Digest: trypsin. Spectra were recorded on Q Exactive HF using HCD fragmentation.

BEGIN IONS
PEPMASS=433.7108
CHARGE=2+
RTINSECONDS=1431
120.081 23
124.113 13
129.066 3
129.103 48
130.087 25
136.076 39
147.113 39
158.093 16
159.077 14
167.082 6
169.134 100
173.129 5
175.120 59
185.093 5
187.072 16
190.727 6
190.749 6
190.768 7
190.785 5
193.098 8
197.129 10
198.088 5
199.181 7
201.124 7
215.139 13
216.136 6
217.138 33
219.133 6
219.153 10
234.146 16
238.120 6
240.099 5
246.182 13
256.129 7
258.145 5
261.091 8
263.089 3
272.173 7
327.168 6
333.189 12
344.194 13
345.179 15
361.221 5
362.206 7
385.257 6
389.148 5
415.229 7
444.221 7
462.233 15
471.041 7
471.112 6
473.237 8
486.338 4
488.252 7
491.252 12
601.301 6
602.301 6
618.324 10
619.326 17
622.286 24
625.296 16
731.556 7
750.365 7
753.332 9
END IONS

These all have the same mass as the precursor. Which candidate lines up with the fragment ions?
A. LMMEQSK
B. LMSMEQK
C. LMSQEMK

The answer is A.

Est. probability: 99%
Peak identities: 129.103 [y1-H2O] | 147.113 [y1] | 217.138 [a2] | 130.087 [y1-NH3] | 622.286 [y5] | 234.146 [y2] | 345.179 [y3-NH3] | 344.194 [y3-H2O] | 491.252 [y4] | 753.332 [y6] | 473.237 [y4-H2O] | 362.206 [y3] | 216.136 [y2-H2O] | 389.148 [internal-MEQ]